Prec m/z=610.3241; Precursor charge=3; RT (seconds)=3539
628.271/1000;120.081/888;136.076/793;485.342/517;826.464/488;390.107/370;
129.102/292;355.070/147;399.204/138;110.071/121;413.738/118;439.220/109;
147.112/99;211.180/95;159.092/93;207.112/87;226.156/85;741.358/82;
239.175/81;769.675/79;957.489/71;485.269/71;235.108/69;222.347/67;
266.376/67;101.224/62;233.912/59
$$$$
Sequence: [Delta:H(2)C(2)]-VLC[Carbamidomethyl]GGDIYVPEDPKLK 40%; or anything else 60%
Observed mass: 1827.950 Da
Labelled peaks: 129.102: y1-H2O; 136.076: Y immonium; 147.112: y1; 211.180: a2; 226.156: internal PK; 239.175: b2; 390.107: internal C[Carbamidomethyl]GGD; 399.204: b3; 413.738: y7++; 485.342: y4; 628.271: b6; 741.358: b7; 826.464: y7

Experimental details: The sample analysed here came from Homo sapiens. Proteins were cut into peptides with trypsin. The measurements were made on Q Exactive HF.